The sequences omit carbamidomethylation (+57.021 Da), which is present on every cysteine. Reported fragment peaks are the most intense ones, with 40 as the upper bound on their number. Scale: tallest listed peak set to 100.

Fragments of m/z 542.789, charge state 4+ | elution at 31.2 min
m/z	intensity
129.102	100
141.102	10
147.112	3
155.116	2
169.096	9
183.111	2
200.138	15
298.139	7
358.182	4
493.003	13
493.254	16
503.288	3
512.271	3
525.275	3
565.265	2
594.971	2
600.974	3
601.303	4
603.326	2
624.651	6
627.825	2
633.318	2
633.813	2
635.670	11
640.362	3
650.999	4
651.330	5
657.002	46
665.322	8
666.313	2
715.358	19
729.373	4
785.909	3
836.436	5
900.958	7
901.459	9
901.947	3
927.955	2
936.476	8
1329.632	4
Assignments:
147.112: y1 +K
715.358: y6
358.182: y6++
1329.632: y12
665.322: y12++
729.373: y13++ +K
785.909: y14++ +L
836.436: y15++ +T
900.958: y16++ +E
600.974: y16+++
936.476: y17++ +A
624.651: y17+++
657.002: y18+++ +P
493.003: y18++++
200.138: b2 +AK
627.825: b12++
129.102: y1-H2O
927.955: y17-NH3++
183.111: b2-NH3
298.139: internal-PAE
512.271: internal-PAETL
640.362: internal-PAETLK
493.254: y18++++ iso1
601.303: y16+++ iso1
901.459: y16++ iso1
Call: AKPAETLKPM(+15.99)GNAKPDENLK
Estimated probability: 99%
Other contenders: none in contention
Mods: oxidation on M10
Chemical formula: C93H158N26O31S
Calculated monoisotopic mass: 2167.1307 Da
Intensity explained: 83%
Protein: Myosin light chain kinase, smooth muscle (MYLK, Q15746)
Residues: 1041-1060
Observed mass: 2167.127 Da

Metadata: Material from Homo sapiens was analysed. Fragmentation by HCD.